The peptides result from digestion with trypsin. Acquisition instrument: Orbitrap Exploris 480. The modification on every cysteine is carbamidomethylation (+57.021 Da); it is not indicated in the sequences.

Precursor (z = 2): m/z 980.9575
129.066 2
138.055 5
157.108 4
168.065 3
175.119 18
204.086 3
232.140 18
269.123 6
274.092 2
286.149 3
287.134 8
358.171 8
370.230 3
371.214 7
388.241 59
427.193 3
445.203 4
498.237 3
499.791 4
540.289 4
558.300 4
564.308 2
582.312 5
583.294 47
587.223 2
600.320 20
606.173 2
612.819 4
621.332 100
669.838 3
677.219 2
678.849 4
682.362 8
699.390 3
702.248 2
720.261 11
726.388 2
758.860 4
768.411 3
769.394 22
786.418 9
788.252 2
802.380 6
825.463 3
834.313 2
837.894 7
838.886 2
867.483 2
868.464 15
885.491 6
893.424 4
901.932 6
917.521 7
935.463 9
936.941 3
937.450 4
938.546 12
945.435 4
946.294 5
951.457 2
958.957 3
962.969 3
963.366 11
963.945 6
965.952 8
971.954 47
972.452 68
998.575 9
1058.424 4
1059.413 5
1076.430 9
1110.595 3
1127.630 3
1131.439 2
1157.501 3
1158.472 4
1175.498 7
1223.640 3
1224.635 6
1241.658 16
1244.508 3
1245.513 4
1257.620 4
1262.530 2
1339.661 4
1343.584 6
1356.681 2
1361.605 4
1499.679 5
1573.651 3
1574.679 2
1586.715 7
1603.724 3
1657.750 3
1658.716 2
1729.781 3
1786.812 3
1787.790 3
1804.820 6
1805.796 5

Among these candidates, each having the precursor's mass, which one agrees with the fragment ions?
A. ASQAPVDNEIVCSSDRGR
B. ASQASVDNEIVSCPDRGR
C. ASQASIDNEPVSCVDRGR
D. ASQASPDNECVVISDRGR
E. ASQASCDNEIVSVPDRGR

Answer: E

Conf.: 99%
Fragment assignments: {"175.12": "y1+", "232.14": "y2+", "388.24": "y3+", "600.32": "y5+", "699.39": "y6+", "786.42": "y7+", "885.49": "y8+", "998.58": "y9+", "499.79": "y9++", "1127.63": "y10+", "564.31": "y10++", "1241.66": "y11+", "621.33": "y11++", "1356.68": "y12+", "678.85": "y12++", "758.86": "y13++", "802.38": "y14++", "837.89": "y15++", "901.93": "y16++", "945.44": "y17++", "287.13": "b3+", "358.17": "b4+", "445.20": "b5+", "720.26": "b7+", "834.31": "b8+", "1076.43": "b10+", "1175.50": "b11+", "1262.53": "b12+", "1361.61": "b13+", "1729.78": "b16+", "1786.81": "b17+", "157.11": "y1-H2O+", "370.23": "y3-H2O+", "371.21": "y3-NH3+", "582.31": "y5-H2O+", "583.29": "y5-NH3+", "682.36": "y6-NH3+", "768.41": "y7-H2O+", "769.39": "y7-NH3+", "867.48": "y8-H2O+", "868.46": "y8-NH3+", "1110.60": "y10-NH3+", "1223.64": "y11-H2O+", "1224.64": "y11-NH3+", "612.82": "y11-NH3++", "1339.66": "y12-NH3+", "669.84": "y12-H2O++", "1499.68": "y13-NH3+", "1586.72": "y14-NH3+", "1657.75": "y15-NH3+", "269.12": "b3-H2O+", "427.19": "b5-H2O+", "587.22": "b6-H2O+", "702.25": "b7-H2O+", "1058.42": "b10-H2O+", "1059.41": "b10-NH3+", "1157.50": "b11-H2O+", "1158.47": "b11-NH3+", "1244.51": "b12-H2O+", "1245.51": "b12-NH3+", "1343.58": "b13-H2O+", "971.95": "prec-H2O++", "972.45": "prec-NH3++"}